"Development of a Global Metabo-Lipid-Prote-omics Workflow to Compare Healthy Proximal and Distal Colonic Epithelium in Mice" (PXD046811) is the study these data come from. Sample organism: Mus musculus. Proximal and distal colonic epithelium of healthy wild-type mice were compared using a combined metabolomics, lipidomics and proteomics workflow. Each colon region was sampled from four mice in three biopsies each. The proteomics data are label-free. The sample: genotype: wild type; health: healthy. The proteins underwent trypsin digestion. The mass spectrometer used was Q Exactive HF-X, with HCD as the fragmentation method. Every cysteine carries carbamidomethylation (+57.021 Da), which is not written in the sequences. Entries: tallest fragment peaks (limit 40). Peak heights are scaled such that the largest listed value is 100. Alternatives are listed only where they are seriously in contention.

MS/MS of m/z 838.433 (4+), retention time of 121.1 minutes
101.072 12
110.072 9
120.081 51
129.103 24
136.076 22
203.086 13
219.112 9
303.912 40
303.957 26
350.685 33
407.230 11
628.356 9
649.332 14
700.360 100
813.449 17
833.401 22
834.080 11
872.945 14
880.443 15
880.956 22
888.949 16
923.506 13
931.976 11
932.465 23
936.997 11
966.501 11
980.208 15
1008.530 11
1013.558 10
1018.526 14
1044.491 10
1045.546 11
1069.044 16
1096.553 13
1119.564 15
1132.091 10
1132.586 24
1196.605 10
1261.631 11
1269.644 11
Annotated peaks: 700.360 y6; 350.685 y6^2+; 813.449 y7; 407.230 y7^2+; 880.443 y15^2+; 936.997 y16^2+; 1018.526 y17^2+; 1069.044 y18^2+; 1119.564 y19^2+; 1045.546 y27^3+; 1096.553 b19^2+; 1132.091 b20^2+; 1269.644 b22^2+; 129.103 y1-H2O; 923.506 y8-H2O; 1196.605 b11-H2O; 649.332 b12-H2O^2+; 219.112 int. AF; 101.072 Imm-Q; 120.081 Imm-F; 136.076 Imm-Y; 1132.586 b20^2+ isotope
Best match: ESLGELDKQLTTYLTDRIDAFQLPQEAQK (90%)
Formula: C147H236N38O51 | Calculated mass: 3349.7042 Da | Bonds covered: 10 of 28 | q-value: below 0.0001 | Species: Mus musculus | Stretches of unproven order: E1-S2, L3-L10, T15-D19, F21-Q22, P24-K29